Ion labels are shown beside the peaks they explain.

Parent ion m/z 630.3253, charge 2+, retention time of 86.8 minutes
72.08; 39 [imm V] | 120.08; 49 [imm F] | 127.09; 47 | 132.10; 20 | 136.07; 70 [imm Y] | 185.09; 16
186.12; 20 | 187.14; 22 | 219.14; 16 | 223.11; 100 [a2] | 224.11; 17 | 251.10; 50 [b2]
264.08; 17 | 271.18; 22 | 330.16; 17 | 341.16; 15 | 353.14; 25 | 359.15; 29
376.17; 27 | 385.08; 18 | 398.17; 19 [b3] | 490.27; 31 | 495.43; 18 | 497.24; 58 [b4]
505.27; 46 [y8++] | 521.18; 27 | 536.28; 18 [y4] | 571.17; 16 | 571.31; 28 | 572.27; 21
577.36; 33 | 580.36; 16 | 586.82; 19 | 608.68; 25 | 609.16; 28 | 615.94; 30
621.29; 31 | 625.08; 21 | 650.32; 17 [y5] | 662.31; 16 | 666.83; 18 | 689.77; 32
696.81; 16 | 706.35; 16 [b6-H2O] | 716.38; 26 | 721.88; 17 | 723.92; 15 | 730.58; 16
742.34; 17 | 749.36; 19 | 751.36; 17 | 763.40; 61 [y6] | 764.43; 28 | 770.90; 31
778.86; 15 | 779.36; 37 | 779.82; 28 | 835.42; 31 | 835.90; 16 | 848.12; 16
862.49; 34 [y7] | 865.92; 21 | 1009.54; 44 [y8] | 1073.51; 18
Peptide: SYFVLNDVFR
Assignment confidence: near certain
Not ruled out: none
Mass error: +1.1 ppm; Backbone bonds with an ion: 5 of 9; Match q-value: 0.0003; Source protein: Ras GTPase-activating protein-binding protein 1 (L484_026432, W9QNW9); Protein positions: 125-134; Neutral mass: 1258.636 Da; Residues whose order the peaks leave open: S1-Y2, D7-R10

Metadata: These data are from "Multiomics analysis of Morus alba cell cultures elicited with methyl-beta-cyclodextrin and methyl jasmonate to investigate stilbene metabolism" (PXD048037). The sample was sourced from Morus alba. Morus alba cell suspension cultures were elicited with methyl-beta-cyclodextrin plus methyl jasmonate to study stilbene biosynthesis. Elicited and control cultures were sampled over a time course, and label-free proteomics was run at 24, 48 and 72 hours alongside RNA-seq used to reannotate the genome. Experimental condition: material: suspension culture cells; extract: total protein, phenol extraction, tryptic digest. Protease: trypsin. Fragmentation: CID; instrument: 6550 iFunnel Q-TOF LC/MS.